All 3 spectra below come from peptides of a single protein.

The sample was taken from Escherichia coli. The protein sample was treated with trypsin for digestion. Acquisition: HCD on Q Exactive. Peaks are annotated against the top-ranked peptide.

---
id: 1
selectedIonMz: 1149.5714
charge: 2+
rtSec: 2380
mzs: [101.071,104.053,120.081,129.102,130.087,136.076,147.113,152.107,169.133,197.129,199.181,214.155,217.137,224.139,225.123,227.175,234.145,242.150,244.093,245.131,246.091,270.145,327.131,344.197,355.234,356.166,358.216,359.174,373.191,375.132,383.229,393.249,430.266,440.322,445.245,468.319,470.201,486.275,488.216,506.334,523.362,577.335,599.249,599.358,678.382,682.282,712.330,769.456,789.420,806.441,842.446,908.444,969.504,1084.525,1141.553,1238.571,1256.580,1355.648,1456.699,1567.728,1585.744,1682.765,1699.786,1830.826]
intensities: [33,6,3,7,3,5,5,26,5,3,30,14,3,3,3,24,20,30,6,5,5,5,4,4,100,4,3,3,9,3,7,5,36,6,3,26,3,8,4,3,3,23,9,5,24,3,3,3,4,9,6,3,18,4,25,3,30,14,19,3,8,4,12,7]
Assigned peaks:
y1 147.113
y2 234.145
y3 430.266
y4 577.335
y5 678.382
y6 806.441
y7 969.504
y8 1084.525
y9 1141.553
y10 1256.580
y11 1355.648
y12 1456.699
y13 1585.744
y14 1699.786
y15 1830.826
b2 227.175
b3 355.234
b4 468.319
b5 599.358
b7 842.446
y1-H2O 129.102
y1-NH3 130.087
y6-NH3 789.420
y10-H2O 1238.571
y13-H2O 1567.728
y14-NH3 1682.765
a2 199.181
a4 440.322
IQ-CO internal 214.155
LM-CO internal 217.137
IQ internal 242.150
NE internal 244.093
LM internal 245.131
MN internal 246.091
FK(cr) internal 344.197
LMN internal 359.174
QLM internal 373.191
MNE internal 375.132
TFK(cr) internal 445.245
IQLM internal 486.275
LMNE internal 488.216
imm(Q) 101.071
imm(M) 104.053
imm(F) 120.081
imm(Y) 136.076
Shortlist:
1. LIQLMNETVDGDYQTFK(cr)SK (prob. 99%)

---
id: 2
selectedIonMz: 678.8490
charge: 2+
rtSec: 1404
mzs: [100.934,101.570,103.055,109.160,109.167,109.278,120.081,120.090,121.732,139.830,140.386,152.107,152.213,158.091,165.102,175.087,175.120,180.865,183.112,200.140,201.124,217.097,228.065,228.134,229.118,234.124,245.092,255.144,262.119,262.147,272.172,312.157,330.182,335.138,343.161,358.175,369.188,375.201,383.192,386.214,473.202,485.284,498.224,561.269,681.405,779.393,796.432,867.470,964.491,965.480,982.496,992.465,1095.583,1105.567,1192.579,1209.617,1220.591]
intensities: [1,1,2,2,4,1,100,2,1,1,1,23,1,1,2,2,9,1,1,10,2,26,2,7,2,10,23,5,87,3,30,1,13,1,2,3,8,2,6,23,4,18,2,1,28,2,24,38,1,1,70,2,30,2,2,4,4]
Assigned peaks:
y1 175.120
y2 272.172
y3 386.214
y4 485.284
y5 681.405
y6 796.432
y7 867.470
y8 982.496
y9 1095.583
y10 1209.617
b2 262.119
b3 375.201
b5 561.269
y1-NH3 158.091
y2-NH3 255.144
y3-NH3 369.188
y8-H2O 964.491
y8-NH3 965.480
b2-NH3 245.092
b3-NH3 358.175
b4-NH3 473.202
a2 234.124
NI-CO internal 200.140
ID-CO internal 201.124
NI internal 228.134
ID internal 229.118
DK(cr) internal 312.157
NID internal 343.161
ADK(cr) internal 383.192
imm(F) 120.081
Shortlist:
1. FNIDADK(cr)VNPR (prob. 99%)

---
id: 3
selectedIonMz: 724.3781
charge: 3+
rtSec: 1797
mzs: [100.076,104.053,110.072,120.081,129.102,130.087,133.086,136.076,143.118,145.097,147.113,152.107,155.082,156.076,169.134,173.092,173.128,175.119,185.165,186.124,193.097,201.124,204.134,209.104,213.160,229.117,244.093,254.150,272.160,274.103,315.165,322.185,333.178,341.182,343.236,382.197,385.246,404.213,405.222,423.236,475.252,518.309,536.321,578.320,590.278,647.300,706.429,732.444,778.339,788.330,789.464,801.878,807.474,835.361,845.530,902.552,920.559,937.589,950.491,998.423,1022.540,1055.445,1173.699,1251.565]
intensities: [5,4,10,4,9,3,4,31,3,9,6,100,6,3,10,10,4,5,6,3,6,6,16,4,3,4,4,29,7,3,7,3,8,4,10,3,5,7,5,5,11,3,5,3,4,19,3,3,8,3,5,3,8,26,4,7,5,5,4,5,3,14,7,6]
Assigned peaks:
y1 147.113
y2 204.134
y3 333.178
y4 404.213
y5 475.252
y6 590.278
y7 647.300
y8 778.339
y9 835.361
y10 998.423
y11 1055.445
y12 1251.565
y15++ 801.878
y18++ 950.491
b2 173.092
b3 272.160
b4 385.246
b7 706.429
b8 807.474
b9 920.559
b11 1173.699
y1-H2O 129.102
y1-NH3 130.087
y2-H2O 186.124
y3-H2O 315.165
b2-H2O 155.082
b3-H2O 254.150
b8-H2O 789.464
b9-H2O 902.552
a2 145.097
TV-CO internal 173.128
VI-CO internal 185.165
TV internal 201.124
AH internal 209.104
VI internal 213.160
GDA internal 244.093
LAH internal 322.185
LAHT internal 423.236
imm(M) 104.053
imm(H) 110.072
imm(Y) 136.076
Shortlist:
1. ATVILAHTIK(cr)GYGMGDAAEGK (prob. 99%)

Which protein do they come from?
Pyruvate dehydrogenase E1 component (aceE, P0AFG9).

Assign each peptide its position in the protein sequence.
LIQLMNETVDGDYQTFKSK (311-329), ATVILAHTIKGYGMGDAAEGK (384-404), FNIDADKVNPR (875-885).

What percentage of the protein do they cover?
Out of 887 residues, 51; that is 6%.